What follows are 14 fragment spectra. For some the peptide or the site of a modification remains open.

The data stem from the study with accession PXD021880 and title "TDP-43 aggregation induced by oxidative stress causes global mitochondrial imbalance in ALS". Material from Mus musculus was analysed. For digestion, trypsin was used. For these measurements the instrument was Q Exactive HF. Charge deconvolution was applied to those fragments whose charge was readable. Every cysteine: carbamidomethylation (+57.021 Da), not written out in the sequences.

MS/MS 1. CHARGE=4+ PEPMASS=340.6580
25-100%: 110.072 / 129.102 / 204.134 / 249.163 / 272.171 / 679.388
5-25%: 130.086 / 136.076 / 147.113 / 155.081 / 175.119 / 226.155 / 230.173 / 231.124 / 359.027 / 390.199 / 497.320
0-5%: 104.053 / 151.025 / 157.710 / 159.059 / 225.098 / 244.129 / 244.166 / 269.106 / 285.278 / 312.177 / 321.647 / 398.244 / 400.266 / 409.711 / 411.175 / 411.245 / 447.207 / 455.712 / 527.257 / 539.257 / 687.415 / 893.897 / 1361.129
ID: DMHSAYKHADGK
Confidence: high
Identified fragments: Imm-M 104.053, Imm-H 110.072, y1-H2O 129.102, y1-NH3 130.086, Imm-Y 136.076, y1 147.113, y2 204.134, y4 390.199, y7 2+ 409.711, y5 527.257

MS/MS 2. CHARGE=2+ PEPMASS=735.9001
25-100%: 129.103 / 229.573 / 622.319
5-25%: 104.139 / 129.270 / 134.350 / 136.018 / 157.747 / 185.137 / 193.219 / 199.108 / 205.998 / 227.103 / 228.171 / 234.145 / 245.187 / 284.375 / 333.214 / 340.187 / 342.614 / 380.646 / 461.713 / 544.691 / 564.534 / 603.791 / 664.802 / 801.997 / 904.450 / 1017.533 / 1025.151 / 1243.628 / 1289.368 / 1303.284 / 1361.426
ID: KVPEIGNNGTQVSK
Confidence: high
Identified fragments: y1-H2O 129.103, b2 228.171, y2 234.145, y3 333.214, int. PEI 340.187, y12 2+ 622.319, y9 904.450, y10 1017.533, y12 1243.628

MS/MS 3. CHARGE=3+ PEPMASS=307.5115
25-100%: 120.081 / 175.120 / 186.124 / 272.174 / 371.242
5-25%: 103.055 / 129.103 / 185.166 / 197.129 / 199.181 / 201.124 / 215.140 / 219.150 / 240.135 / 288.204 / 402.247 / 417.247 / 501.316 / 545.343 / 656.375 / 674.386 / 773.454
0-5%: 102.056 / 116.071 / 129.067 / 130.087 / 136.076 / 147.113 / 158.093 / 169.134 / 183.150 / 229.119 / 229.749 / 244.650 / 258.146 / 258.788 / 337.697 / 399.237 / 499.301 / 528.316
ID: FVEKEIR
Confidence: very high
Identified fragments: Imm-E 102.056, Imm-F 120.081, y1-NH3 158.093, y1 175.120, int. VE-CO 201.124, a2 219.150, int. VE 229.119, int. EK-H2O 240.135, int. EK 258.146, y2 288.204, y5 2+ 337.697, y3-H2O 399.237, y3 417.247, y4-NH3 528.316, y4 545.343, y5-H2O 656.375, y5 674.386, y6 773.454

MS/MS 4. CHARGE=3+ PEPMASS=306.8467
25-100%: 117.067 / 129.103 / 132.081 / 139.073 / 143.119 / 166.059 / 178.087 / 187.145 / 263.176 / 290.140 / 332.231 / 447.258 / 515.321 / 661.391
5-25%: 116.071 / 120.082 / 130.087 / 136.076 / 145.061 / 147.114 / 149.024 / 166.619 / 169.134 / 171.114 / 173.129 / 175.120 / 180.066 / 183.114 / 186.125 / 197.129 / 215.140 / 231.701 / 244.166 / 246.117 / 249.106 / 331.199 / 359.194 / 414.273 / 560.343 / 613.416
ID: SGITLDGKK
Confidence: very high
Identified fragments: a2 117.067, y1-H2O 129.103, y1-NH3 130.087, b2 145.061, y1 147.114, y3 2+ 166.619, y6 2+ 331.199, y3 332.231, b4 359.194, y4 447.258, y5 560.343, y6 661.391

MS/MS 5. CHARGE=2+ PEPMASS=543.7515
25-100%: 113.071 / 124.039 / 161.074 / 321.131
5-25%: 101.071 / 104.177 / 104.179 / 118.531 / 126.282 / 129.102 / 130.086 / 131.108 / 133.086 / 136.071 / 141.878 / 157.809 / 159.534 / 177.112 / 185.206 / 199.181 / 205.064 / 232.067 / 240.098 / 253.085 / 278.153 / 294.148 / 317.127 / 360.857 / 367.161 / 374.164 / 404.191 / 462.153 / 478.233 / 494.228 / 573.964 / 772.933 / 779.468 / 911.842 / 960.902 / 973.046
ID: GMQYLAEM[Oxidation]K
Confidence: low
Next best: GM[Oxidation]QYLAEMK (very low)
Same sequence; the site is what is uncertain.
Identified fragments (best match): Imm-Q 101.071, y1-H2O 129.102, y1-NH3 130.086, a2 161.074, y2 294.148, b3 317.127, y4 494.228

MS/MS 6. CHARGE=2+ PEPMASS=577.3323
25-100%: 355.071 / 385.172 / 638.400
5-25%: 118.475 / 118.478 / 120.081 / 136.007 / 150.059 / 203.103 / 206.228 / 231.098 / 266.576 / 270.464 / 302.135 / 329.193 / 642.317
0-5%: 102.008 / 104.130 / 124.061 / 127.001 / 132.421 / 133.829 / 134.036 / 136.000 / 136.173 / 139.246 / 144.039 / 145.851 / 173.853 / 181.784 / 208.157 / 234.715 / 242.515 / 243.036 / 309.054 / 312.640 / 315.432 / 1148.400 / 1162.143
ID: TEATIPLVPGR
Confidence: high
Identified fragments: a2 203.103, b2 231.098, b3 302.135, y3 329.193, b4-H2O 385.172, y6 638.400

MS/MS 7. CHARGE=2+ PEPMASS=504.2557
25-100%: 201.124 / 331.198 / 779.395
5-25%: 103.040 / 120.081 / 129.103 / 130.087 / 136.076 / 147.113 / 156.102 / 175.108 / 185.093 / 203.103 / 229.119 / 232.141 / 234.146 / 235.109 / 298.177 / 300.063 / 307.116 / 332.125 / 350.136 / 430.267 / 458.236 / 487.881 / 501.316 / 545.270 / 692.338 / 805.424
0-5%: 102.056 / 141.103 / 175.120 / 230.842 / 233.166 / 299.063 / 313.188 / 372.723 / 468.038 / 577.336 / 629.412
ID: DIDSFVPSK
Confidence: very high
Identified fragments: Imm-F 120.081, y1-H2O 129.103, y1-NH3 130.087, y1 147.113, int. PS 185.093, a2 201.124, b2 229.119, y2 234.146, int. SF 235.109, y3-H2O 313.188, y3 331.198, int. DSF-H2O 332.125, int. DSF 350.136, y4 430.267, y5 577.336, y7 779.395

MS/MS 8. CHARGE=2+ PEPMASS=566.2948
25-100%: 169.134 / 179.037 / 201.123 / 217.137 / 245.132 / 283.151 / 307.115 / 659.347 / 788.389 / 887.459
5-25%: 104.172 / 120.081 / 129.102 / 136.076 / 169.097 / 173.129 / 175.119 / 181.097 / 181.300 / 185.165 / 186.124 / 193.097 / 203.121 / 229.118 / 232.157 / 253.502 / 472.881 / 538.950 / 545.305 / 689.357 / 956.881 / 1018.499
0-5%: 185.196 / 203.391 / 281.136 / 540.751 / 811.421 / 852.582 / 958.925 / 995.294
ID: LMVENEQLR
Confidence: very high
Identified fragments: y1 175.119, a2 217.137, b2 245.132, y4 545.305, y5 659.347, y6 788.389, y7 887.459, y8 1018.499

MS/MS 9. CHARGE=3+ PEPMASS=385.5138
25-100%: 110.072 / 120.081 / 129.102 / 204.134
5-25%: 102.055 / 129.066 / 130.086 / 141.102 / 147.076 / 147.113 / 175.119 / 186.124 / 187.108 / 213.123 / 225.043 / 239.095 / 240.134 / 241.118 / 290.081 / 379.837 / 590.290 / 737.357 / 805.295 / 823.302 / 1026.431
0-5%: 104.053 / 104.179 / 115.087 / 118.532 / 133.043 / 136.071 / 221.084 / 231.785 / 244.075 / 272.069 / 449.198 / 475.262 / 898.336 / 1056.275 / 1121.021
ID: KECFDRDGK
Confidence: very high
Identified fragments: Imm-E 102.055, Imm-F 120.081, y1-H2O 129.102, y1-NH3 130.086, Imm-C(cam) 133.043, y1 147.113, y2-H2O 186.124, y2-NH3 187.108, y2 204.134, b2-H2O 240.134, b2-NH3 241.118, int. EC-H2O 272.069, int. EC 290.081, precursor-NH3 3+ 379.837, y7 2+ 449.198, y4 475.262, y5 590.290, y6 737.357, y8 1026.431

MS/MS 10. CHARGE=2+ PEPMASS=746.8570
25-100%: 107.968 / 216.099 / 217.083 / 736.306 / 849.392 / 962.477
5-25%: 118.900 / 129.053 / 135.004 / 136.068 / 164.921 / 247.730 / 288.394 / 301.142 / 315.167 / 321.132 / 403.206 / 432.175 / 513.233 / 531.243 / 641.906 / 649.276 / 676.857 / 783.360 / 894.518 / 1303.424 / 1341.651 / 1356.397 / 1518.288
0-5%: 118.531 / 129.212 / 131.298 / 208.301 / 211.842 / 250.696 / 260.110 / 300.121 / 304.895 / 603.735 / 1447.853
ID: DVNTTICDKSPSR
Confidence: low
Identified fragments: int. VNT 315.167, b5-H2O 513.233, b5 531.243, y7 849.392, y8 962.477

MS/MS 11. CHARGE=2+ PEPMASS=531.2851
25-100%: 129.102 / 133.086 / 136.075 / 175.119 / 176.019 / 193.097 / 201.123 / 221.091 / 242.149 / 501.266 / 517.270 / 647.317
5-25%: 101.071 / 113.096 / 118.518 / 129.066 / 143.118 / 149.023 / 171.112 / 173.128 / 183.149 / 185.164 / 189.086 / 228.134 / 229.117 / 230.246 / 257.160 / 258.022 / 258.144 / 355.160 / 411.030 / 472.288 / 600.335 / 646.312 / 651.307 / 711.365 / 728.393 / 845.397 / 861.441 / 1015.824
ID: GYIQVPEQK
Confidence: very high
Identified fragments: Imm-Q 101.071, y1-H2O 129.102, Imm-Y 136.075, a2 193.097, b2 221.091, y2-H2O 257.160, y2-NH3 258.144, int. PEQ 355.160, y4 501.266, y5 600.335, y6-NH3 711.365, y6 728.393

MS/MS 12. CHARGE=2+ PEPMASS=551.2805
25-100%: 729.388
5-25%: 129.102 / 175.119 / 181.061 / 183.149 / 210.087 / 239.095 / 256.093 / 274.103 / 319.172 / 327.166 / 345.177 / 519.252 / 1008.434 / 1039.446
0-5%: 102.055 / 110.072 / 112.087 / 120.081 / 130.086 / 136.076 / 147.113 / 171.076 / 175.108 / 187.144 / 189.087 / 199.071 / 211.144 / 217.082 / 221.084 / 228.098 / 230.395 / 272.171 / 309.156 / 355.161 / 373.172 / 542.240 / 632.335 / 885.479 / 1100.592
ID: ESGVPLAEGSR
Confidence: very high
Identified fragments: a1 102.055, Imm-R-NH3 112.087, y1 175.119, int. PL-CO 183.149, a2 189.087, b2-H2O 199.071, int. PL 211.144, b2 217.082, b3-H2O 256.093, b3 274.103, y3 319.172, a4 345.177, b4-H2O 355.161, b4 373.172, y5 519.252, y6 632.335, y7 729.388, y9 885.479

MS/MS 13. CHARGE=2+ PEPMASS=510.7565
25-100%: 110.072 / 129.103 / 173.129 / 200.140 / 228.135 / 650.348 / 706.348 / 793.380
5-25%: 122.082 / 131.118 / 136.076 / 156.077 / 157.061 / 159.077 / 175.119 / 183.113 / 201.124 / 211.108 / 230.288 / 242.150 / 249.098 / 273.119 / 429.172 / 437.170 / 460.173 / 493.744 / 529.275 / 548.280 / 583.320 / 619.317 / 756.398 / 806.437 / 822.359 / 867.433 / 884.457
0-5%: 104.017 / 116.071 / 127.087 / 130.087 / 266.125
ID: NLSSASQSAR
Confidence: very high
Identified fragments: int. SA 159.077, int. LS-CO 173.129, y1 175.119, int. LS-H2O 183.113, a2 200.140, int. LS 201.124, b2-NH3 211.108, b2 228.135, y5 548.280, y6 619.317, y7 706.348, y8 793.380

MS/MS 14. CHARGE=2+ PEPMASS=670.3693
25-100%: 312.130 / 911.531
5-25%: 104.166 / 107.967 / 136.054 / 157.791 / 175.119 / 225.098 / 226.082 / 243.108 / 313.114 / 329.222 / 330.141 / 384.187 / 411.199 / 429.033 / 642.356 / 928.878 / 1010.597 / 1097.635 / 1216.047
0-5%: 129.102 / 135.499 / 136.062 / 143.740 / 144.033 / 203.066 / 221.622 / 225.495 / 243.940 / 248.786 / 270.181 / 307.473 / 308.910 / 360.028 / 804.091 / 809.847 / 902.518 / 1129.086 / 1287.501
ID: QNSVPVNEVVVR
Confidence: high
Identified fragments: y1 175.119, b2-H2O 225.098, b2-NH3 226.082, b2 243.108, b3-H2O 312.130, b3-NH3 313.114, b3 330.141, b4-H2O 411.199, y8 911.531, y9 1010.597, y10 1097.635